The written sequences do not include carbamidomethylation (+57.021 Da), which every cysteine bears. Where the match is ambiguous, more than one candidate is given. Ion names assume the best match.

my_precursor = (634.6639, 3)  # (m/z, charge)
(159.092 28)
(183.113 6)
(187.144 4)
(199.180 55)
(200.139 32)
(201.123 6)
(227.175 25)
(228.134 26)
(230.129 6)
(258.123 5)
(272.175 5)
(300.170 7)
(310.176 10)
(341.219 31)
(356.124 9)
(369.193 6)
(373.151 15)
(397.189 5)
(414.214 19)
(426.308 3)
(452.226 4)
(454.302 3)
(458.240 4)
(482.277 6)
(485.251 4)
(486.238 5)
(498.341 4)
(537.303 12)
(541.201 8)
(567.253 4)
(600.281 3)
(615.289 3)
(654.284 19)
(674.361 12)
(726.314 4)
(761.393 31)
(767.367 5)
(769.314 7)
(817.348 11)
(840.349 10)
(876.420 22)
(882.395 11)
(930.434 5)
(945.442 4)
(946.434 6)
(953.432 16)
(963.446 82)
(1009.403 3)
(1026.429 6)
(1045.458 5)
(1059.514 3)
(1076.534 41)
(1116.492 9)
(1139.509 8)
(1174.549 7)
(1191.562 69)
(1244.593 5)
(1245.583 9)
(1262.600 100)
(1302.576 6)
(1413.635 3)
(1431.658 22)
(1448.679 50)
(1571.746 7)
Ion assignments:
y_2	310.176
y_4	537.303
y_5	674.361
y_6	761.393
y_7	876.420
y_8	963.446
y_9	1076.534
y_10	1191.562
y_11	1262.600
y_12	1448.679
b_2	227.175
b_3	341.219
b_4	454.302
y_8-18	945.442
y_8-17	946.434
y_9-17	1059.514
y_11-18	1244.593
y_11-17	1245.583
y_12-17	1431.658
a_2	199.180
a_4	426.308
int IS-18	183.113
int LN-28	200.139
int IS	201.123
int LN	228.134
int WA-28	230.129
int WA	258.123
int LW-28	272.175
int LW	300.170
int WAD	373.151
int NLW	414.214
int SHNL	452.226
int NLWA	485.251
Imm-W	159.092
Assignment: LLNLWADISDSHNLYK [99%]
PTMs: none; Error: +0.8 ppm; Matched intensity: 79%; Cleavages seen: 12 of 15; Neutral mass: 1900.970 Da

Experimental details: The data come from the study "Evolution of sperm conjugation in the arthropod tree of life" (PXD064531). Recorded for this sample: organism: Cuerna striata; material: spermatostyles (pooled from several males); extract: SDS-PAGE gel slice, in-gel tryptic digest; fraction: gel slice 4. Proteins were subjected to digestion with trypsin. The instrument was Orbitrap Fusion Lumos.